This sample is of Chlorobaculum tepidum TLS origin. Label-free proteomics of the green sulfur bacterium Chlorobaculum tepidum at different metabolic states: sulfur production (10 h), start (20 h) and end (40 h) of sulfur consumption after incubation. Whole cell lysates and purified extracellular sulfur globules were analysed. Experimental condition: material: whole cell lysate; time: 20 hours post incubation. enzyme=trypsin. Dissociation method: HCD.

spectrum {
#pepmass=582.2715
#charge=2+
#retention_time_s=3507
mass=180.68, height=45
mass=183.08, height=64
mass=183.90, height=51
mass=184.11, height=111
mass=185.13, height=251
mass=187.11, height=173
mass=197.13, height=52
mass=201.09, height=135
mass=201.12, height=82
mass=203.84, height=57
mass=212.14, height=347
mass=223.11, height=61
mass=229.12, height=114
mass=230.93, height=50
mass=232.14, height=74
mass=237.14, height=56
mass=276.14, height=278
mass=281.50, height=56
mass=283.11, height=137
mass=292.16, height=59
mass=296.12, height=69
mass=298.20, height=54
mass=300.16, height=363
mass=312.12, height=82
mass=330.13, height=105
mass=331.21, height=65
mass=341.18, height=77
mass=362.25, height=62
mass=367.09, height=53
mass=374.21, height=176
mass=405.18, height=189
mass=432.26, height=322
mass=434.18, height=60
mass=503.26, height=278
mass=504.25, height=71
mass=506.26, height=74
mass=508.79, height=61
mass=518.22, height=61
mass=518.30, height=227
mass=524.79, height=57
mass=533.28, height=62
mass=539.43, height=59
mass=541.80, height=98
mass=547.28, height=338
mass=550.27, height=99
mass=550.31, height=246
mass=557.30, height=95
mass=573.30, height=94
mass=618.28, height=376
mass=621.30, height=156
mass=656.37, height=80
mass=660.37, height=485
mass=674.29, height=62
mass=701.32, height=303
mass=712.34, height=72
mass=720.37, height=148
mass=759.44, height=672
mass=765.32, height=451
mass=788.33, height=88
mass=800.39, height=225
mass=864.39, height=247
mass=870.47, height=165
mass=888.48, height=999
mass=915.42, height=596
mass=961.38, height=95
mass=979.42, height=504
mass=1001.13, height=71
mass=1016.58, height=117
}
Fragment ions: 374.21 [y4], 503.26 [y5], 618.28 [y6], 765.32 [y7], 864.39 [y8], 979.42 [y9], 185.13 [b2], 300.16 [b3], 701.32 [y7-CH4SO], 800.39 [y8-CH4SO], 915.42 [y9-CH4SO]
First choice: AIDVM[+15.9949]DEAGAR
Confidence: 99%
Modified residues: oxidation on M5 | Theoretical neutral mass: 1162.5288 Da | Mass error: -0.3 ppm | Neutral mass: 1162.528 Da